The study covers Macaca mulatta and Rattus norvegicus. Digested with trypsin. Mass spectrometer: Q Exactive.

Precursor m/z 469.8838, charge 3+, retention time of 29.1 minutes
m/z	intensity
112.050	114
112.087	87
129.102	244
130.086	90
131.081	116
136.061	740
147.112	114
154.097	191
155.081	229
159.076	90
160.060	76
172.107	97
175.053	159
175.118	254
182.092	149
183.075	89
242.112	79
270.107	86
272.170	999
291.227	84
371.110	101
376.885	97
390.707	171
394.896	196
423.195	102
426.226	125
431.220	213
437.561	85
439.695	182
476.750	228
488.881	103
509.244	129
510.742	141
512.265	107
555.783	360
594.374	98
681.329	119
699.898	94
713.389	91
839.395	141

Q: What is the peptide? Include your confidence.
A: QASATAPGRES[Phospho]PR, near certain, 99%

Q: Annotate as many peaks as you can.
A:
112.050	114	unassigned
112.087	87	imm(R-NH3)
129.102	244	unassigned
130.086	90	unassigned
131.081	116	int. AS-CO
136.061	740	unassigned
147.112	114	unassigned
154.097	191	unassigned
155.081	229	int. PG
159.076	90	int. AS
160.060	76	unassigned
172.107	97	a(2)
175.053	159	unassigned
175.118	254	y(1)
182.092	149	b(2)-H2O
183.075	89	b(2)-NH3
242.112	79	unassigned
270.107	86	b(3)-NH3
272.170	999	y(2)
291.227	84	unassigned
371.110	101	unassigned
376.885	97	unassigned
390.707	171	y(7)-H3PO4 2+
394.896	196	unassigned
423.195	102	unassigned
426.226	125	y(8)-H3PO4 2+
431.220	213	unassigned
437.561	85	unassigned
439.695	182	y(7) 2+
476.750	228	y(9)-H3PO4 2+
488.881	103	unassigned
509.244	129	unassigned
510.742	141	unassigned
512.265	107	y(10)-H3PO4 2+
555.783	360	y(11)-H3PO4 2+
594.374	98	unassigned
681.329	119	unassigned
699.898	94	unassigned
713.389	91	unassigned
839.395	141	unassigned

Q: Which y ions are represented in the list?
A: y1, y2 and y7.

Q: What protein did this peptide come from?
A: Protein bassoon (Bsn, O88778, Rattus norvegicus), residues 95 to 107.

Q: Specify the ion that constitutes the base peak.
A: m/z 272.170 corresponds to y(2), i.e. the last 2 residues (PR), charge 1+.